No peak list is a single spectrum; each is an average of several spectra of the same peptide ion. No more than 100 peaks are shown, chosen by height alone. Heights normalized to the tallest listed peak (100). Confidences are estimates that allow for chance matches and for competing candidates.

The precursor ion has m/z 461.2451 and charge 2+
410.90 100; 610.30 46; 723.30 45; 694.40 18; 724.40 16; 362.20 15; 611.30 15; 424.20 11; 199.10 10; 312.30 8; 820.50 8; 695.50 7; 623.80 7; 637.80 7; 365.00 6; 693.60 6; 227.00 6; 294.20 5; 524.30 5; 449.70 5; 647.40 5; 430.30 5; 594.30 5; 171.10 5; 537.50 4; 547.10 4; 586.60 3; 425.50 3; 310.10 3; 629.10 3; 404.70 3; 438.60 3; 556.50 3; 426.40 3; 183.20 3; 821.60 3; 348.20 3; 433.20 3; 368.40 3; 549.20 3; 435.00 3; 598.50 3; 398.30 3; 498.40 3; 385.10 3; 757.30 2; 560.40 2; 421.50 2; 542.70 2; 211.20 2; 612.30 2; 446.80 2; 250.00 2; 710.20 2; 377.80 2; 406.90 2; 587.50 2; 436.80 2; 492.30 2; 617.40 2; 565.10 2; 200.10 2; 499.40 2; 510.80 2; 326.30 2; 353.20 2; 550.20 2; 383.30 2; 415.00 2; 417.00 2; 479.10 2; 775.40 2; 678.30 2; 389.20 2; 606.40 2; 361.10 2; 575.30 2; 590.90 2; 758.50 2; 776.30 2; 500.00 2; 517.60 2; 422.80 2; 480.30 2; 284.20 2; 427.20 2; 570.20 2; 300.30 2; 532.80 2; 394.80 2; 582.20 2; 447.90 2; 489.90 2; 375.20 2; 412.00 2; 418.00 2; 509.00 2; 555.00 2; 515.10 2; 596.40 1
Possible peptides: {"TPLWNYK": "99%"}
Modifications: none
Formula: C45H64N10O11
Share of listed intensity explained: 54%
Protein: Small ribosomal subunit protein mS47 (snr1, O74802)
Protein positions: 418-424
Protein's organism: Schizosaccharomyces pombe
Order not shown by the fragments: Y6-K7
Peak annotations: 171.10 = a2, 199.10 = b2, 294.20 = b3-18, 310.10 = y2, 362.20 = y5^2, 410.90 = y6^2, 424.20 = y3, 594.30 = b5-18, 610.30 = y4, 611.30 = y4 13C, 723.30 = y5, 724.40 = y5 13C, 757.30 = b6-18, 820.50 = y6, 821.60 = y6 13C

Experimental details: The sample was sourced from Schizosaccharomyces pombe. Fragment ions were generated by CID. Fragment tolerance: 0.5 m/z.